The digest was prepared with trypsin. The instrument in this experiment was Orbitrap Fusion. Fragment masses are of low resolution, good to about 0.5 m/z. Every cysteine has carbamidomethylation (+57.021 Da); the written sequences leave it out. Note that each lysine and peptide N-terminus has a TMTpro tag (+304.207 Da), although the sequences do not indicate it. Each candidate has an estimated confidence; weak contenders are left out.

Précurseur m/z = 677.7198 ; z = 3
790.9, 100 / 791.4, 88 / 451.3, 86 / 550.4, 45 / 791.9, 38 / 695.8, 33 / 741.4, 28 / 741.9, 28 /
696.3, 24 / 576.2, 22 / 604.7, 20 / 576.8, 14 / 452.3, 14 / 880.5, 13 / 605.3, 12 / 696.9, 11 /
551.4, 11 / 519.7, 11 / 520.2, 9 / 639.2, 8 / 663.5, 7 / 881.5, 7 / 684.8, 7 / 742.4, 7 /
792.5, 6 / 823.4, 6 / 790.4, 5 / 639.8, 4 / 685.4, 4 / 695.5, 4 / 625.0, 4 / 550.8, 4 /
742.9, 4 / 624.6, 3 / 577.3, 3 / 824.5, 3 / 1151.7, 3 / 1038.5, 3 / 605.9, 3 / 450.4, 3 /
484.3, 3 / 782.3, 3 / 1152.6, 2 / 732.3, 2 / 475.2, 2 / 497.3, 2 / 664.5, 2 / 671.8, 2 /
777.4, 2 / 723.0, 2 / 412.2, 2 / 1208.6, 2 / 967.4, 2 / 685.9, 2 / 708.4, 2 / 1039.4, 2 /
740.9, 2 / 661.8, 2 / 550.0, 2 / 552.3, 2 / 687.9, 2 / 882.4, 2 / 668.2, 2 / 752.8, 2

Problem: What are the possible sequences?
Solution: STSQSTAALGCLVK
ID confidence: confident
Not ruled out: none close

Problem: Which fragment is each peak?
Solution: 451.3: y1, 452.3: y1 isotope, 484.3: b7++, 519.7: b8++, 550.4: y2, 576.2: b9++, 604.7: b10++, 663.5: y3, 664.5: y3 isotope, 684.8: b11++, 708.4: b4, 741.4: b12++, 777.4: b5-H2O, 790.9: b13++, 823.4: y4, 824.5: y4 isotope, 880.5: y5, 881.5: y5 isotope, 967.4: b7, 1038.5: b8, 1039.4: b8 isotope, 1151.7: b9, 1152.6: b9 isotope, 1208.6: b10

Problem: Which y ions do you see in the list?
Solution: y1, y2, y3, y4 and y5.

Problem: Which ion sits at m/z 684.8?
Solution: m/z 684.8 is assigned as b11++, that is, the first 11 residues (STSQSTAALGC), charge 2+.